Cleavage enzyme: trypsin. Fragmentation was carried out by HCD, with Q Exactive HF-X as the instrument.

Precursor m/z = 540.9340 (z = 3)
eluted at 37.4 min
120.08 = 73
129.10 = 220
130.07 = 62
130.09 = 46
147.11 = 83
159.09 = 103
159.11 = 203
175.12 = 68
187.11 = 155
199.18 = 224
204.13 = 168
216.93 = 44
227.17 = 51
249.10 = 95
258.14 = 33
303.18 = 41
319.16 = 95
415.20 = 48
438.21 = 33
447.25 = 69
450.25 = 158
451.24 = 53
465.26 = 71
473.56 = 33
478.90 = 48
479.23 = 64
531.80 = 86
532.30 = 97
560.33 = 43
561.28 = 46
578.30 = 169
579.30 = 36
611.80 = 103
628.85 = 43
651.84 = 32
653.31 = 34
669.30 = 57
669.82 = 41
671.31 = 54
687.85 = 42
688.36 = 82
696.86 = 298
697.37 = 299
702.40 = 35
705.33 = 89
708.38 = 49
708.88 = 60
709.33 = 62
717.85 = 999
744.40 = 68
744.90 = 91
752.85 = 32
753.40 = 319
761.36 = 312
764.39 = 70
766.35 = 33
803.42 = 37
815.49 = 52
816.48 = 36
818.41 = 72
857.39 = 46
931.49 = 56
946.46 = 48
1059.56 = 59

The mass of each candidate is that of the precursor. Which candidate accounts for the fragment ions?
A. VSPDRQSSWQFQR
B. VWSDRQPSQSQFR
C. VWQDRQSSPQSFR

Candidate A, VSPDRQSSWQFQR.

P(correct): 0.99
Assigned peaks:
  717.85 y11^2
  761.36 y12^2
  159.11 a2
  578.30 y4
  450.25 y3
  187.11 b2
  611.80 y9^2
  159.09 immonium W
  120.08 immonium F
  764.39 y5
  175.12 y1
  479.23 y11^3 13C
  709.33 y11-NH3^2
  671.31 int(PDRQSS)
  478.90 y11^3
  561.28 y4-NH3
  303.18 y2
  752.85 y12-NH3^2